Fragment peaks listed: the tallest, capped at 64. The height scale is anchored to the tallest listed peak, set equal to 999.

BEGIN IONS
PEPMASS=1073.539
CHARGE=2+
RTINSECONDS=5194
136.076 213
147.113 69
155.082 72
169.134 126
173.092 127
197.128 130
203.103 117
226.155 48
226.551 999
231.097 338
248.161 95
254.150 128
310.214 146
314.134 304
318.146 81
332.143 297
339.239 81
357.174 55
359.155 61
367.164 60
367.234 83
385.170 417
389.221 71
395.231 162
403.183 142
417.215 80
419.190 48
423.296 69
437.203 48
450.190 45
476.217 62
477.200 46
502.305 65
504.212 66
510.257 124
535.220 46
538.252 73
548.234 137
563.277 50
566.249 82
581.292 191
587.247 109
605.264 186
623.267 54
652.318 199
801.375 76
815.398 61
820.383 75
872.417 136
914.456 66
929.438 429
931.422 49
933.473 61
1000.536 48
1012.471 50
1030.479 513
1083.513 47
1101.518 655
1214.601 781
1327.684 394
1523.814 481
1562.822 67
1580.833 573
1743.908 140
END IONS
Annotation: 147.113 y1 +K, 248.161 y2 +T, 395.231 y3 +F, 510.257 y4 +D, 581.292 y5 +A, 652.318 y6 +A, 815.398 y7 +Y, 872.417 y8 +G, 929.438 y9 +G, 1030.479 y10 +T, 1101.518 y11 +A, 1214.601 y12 +L, 1327.684 y13 +I, 1523.814 y15 +PV, 1580.833 y16 +G, 1743.908 y17 +Y, 231.097 b2 +TE, 332.143 b3 +T, 403.183 b4 +A, 566.249 b5 +Y, 623.267 b6 +G, 563.277 y5-H2O, 1012.471 y10-H2O, 1083.513 y11-H2O, 1562.822 y16-H2O, 314.134 b3-H2O, 385.170 b4-H2O, 548.234 b5-H2O, 605.264 b6-H2O, 801.375 b8-H2O, 914.456 b9-H2O, 203.103 a2, 538.252 a5, 155.082 internal GP, 169.134 internal PV-CO, 173.092 internal TA, 197.128 internal PV, 254.150 internal GPV, 310.214 internal PVI, 318.146 internal YGP, 367.234 internal GPVI, 417.215 internal YGPV, 423.296 internal PVIL, 136.076 imm. Y
Candidate: TETAYGPVILATGGYAADFTK
Conf.: confident, 99%
Modified residues: none
Calculated mass: 2145.0630 Da
Share of listed intensity explained: 80%
Source protein: fumarate reductase (NADH) (FOMPIDRAFT_1025451, S8FCR1)
Residues: 180-200
Precursor neutral mass: 2145.063 Da

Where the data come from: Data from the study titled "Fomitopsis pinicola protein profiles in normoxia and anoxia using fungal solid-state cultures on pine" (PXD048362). Origin (species): Fomitopsis pinicola. Enzyme used for proteolysis: trypsin. The instrument was Orbitrap Exploris 480.